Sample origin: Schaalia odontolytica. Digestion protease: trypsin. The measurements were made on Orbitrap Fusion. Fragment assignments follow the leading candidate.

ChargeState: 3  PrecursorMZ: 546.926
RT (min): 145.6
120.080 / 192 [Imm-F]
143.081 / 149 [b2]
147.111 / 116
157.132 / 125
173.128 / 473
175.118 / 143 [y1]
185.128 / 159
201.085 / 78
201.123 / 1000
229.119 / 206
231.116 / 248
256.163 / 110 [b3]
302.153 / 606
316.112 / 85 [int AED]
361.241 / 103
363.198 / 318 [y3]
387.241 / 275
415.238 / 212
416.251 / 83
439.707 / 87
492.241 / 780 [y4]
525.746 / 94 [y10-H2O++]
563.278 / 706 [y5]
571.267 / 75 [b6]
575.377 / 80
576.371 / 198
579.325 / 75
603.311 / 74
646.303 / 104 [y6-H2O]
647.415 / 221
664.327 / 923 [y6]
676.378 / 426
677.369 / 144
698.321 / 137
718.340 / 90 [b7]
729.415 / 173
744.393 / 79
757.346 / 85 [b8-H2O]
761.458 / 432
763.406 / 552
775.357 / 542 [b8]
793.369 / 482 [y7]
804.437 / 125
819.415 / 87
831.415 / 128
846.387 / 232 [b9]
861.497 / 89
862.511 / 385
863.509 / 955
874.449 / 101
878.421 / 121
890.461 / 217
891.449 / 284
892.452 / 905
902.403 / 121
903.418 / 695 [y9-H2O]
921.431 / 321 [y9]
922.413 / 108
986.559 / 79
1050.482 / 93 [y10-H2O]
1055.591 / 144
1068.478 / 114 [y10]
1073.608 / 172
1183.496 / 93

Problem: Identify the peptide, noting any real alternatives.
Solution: AALAEDFGAETAESTR
Estimated confidence: 0.99

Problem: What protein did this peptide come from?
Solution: Triosephosphate isomerase (tpiA, A0A2I1I2R8), residues 199 to 214.

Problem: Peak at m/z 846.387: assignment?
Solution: It is b9 at m/z 846.387: the first 9 residues (AALAEDFGA), charge 1+.

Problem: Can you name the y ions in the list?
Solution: y1, y3, y4, y5, y6, y7, y9 and y10.

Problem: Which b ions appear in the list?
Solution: b2, b3, b6, b7, b8 and b9.